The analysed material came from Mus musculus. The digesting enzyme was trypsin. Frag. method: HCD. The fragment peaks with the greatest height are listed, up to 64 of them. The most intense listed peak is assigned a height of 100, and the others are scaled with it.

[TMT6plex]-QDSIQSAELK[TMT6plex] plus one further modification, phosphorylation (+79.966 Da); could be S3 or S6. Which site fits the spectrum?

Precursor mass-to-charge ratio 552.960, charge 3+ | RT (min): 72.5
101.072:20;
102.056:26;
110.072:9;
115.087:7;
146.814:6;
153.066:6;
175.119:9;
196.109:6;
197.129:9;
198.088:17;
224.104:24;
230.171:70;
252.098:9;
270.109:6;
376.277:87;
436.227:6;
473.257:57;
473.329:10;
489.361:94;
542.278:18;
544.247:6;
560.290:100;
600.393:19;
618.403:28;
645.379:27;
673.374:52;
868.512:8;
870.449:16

site: S6 | peptide: [TMT6plex]-QDSIQS[Phospho]AELK[TMT6plex]. The observation of b3 at 560.290 and b4 at 673.374 is consistent with S6 and inconsistent with S3.

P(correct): 99%
Ion assignments:
101.072  imm Q
102.056  imm E
230.171  whole tag
376.277  y1
473.257  b2
489.361  y2
542.278  b3-18
560.290  b3
600.393  y3-18
618.403  y3
645.379  a4
673.374  b4
870.449  b6-98